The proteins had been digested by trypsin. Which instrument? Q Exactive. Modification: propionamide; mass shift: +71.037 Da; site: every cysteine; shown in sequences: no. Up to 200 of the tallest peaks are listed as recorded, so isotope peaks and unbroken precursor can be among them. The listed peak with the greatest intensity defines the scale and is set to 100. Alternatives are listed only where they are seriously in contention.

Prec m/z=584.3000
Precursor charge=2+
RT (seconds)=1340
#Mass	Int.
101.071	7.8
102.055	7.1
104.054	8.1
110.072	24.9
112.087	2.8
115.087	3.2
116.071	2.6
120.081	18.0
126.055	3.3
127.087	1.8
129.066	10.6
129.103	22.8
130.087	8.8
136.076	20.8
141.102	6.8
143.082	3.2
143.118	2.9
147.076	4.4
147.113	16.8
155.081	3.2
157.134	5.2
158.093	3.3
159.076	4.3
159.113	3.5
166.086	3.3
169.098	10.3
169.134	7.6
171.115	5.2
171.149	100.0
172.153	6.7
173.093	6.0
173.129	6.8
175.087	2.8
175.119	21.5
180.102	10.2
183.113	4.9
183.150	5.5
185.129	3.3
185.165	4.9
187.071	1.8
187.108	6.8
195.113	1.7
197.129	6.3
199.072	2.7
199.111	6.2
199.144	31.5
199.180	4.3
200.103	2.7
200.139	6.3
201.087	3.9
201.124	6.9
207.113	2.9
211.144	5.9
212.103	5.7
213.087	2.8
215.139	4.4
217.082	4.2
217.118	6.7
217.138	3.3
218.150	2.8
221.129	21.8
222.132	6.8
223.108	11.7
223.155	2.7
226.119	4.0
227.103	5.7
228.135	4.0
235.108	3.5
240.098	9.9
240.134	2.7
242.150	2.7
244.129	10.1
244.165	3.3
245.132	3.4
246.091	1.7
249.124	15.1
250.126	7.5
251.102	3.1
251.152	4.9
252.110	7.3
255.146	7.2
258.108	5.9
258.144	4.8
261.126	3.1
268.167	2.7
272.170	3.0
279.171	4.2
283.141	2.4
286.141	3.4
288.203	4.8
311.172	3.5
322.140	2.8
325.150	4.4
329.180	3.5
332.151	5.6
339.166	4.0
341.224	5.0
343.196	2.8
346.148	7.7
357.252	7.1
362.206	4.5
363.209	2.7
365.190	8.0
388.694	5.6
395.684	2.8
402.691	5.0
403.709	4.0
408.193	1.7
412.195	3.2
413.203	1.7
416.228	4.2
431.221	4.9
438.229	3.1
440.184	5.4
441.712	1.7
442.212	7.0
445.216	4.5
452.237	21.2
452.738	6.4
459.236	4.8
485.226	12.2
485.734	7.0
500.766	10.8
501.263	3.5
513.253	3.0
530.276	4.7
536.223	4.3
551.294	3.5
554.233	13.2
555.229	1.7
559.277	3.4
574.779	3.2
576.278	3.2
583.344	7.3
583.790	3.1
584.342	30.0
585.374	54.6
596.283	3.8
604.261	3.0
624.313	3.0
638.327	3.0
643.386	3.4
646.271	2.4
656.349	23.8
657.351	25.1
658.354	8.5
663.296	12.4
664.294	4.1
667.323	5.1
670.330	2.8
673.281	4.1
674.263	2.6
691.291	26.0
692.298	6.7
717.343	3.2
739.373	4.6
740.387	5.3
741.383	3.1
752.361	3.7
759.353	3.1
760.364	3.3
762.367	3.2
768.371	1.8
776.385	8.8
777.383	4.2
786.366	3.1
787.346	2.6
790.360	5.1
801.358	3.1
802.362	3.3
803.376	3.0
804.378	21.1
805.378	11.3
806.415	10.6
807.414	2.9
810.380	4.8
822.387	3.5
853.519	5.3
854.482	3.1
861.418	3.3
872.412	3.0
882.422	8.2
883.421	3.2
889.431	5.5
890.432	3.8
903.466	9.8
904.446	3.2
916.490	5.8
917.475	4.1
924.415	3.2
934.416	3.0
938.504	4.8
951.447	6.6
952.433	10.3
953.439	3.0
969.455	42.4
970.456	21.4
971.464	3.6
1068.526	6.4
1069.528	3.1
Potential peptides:
* VVSGGTHNHLF [99%]
PTMs: none; Molecular formula: C52H78N16O15; Monoisotopic mass: 1166.5833 Da; Precursor error: +1.9 ppm; Cleavages seen: 10 of 10; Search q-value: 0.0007; Neutral mass: 1166.585 Da; Residues whose order the peaks leave open: none
Fragment annotation:
mz,ion
166.086,y1
279.171,y2
416.228,y3
530.276,y4
667.323,y5
768.371,y6
882.422,y8
441.712,y8²⁺
969.455,y9
485.226,y9²⁺
1068.526,y10
199.144,b2
343.196,b4
638.327,b7
752.361,b8
889.431,b9
445.216,b9²⁺
513.253,y4-NH3
951.447,y9-H2O
952.433,y9-NH3
268.167,b3-H2O
872.412,b9-NH3
171.149,a2
226.119,internal-VSG-H2O
244.129,internal-VSG
110.072,immonium H
120.081,immonium F
172.153,a2 iso1
245.132,internal-VSG iso1
883.421,y8 iso1
890.432,b9 iso1
953.439,y9-NH3 iso1
970.456,y9 iso1
971.464,y9 iso2
1069.528,y10 iso1